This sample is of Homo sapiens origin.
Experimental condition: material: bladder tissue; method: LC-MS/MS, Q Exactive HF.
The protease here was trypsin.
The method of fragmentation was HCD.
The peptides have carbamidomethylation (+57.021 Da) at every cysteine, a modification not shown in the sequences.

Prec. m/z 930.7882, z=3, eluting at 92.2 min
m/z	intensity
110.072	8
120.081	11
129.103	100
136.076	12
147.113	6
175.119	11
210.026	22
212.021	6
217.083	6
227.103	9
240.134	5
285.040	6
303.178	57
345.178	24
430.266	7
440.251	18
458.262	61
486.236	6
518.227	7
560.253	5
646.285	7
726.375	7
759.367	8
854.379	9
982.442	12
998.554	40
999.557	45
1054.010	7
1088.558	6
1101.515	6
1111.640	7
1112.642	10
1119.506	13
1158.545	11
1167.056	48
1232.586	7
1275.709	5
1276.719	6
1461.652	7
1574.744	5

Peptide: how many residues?
Length: 22 residues.

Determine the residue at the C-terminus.
Residue: arginine (R).

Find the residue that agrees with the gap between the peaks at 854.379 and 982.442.
The gap equals 128.063 and corresponds to glutamine (Q), which has a residue mass of 128.059.

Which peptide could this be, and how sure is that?
SEKIPEYQQLLNDIHQCYLDQR 0.99

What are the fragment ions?
110.07 -> imm H, 136.08 -> imm Y, 175.12 -> y1+, 217.08 -> b2+, 227.10 -> internal-PE, 303.18 -> y2+, 345.18 -> b3+, 430.27 -> a4+, 440.25 -> b4-H2O+, 458.26 -> b4+, 518.23 -> internal-PEYQ, 560.25 -> y8++, 646.29 -> internal-PEYQQ, 759.37 -> internal-PEYQQL, 854.38 -> y6+, 982.44 -> y7+, 1054.01 -> y16++, 1119.51 -> y8+, 1158.55 -> y18-NH3++, 1167.06 -> y18++, 1232.59 -> y9+, 1461.65 -> y11+, 1574.74 -> y12+

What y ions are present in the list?
y1, y2, y6, y7, y8, y9, y11, y12, y16 and y18.